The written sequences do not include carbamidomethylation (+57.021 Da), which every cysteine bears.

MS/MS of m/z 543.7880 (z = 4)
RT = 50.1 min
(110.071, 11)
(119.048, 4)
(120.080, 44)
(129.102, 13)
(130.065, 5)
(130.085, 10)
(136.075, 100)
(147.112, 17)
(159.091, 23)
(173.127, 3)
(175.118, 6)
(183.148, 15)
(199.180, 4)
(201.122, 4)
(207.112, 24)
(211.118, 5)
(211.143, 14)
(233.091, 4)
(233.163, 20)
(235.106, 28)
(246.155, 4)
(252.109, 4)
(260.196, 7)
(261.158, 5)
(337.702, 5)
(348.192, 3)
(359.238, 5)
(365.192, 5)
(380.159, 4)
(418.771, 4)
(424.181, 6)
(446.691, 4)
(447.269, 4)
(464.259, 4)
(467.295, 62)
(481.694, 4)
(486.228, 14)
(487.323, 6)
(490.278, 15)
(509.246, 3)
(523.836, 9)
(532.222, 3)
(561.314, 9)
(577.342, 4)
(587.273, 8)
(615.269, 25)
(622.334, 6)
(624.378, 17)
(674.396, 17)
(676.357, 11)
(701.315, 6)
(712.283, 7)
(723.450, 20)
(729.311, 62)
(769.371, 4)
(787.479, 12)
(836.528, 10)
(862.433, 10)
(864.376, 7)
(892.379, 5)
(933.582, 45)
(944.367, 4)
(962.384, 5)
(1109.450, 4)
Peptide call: AREEENYSFLPLVHNIIK, secure
Molecular formula: C99H154N26O29
Calculated mass: 2171.1375 Da
Precursor mass error: -6.7 ppm
Explained intensity: 79%
Bonds covered: 12 of 17
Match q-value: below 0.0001
From protein: Mediator of RNA polymerase II transcription subunit 9 (MED9, Q9NWA0)
Position in protein: 57-74
Neutral mass: 2171.123 Da
Order not fixed by the main ion series: A1-E4, S8-F9, N15-I16
Fragment ions: 136.075 is Imm-Y; 729.311 is b6+; 467.295 is y8++; 933.582 is y8+; 120.080 is Imm-F; 235.106 is b4-NH3++; 615.269 is b5+; 233.163 is internal-FL-CO; 723.450 is y6+; 147.112 is y1+; 674.396 is internal-PLVHNI; 624.378 is y5+; 183.148 is internal-LP-CO; 486.228 is b4+; 211.143 is internal-LP; 129.102 is y1-H2O+; 110.071 is Imm-H; 836.528 is y7+; 130.085 is y1-NH3+; 523.836 is y9++; 561.314 is internal-PLVHN; 587.273 is a5+; 712.283 is b6-NH3+; 864.376 is a7+; 260.196 is y2+; 487.323 is y4+; 701.315 is a6+; 211.118 is b2-NH3+; 261.158 is internal-FL; 365.192 is internal-HNI; 892.379 is b7+; 962.384 is b8-NH3+; 418.771 is y7++; 481.694 is b8-NH3++; 252.109 is internal-HN; 464.259 is internal-LVHN; 447.269 is internal-PLVH; 1109.450 is b9-NH3+; 446.691 is b7++; 348.192 is internal-SFL

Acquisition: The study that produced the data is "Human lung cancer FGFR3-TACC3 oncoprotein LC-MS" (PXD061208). Source organism: Homo sapiens. The protease here was trypsin. Note that the data were acquired on Orbitrap Exploris 480 with HCD fragmentation.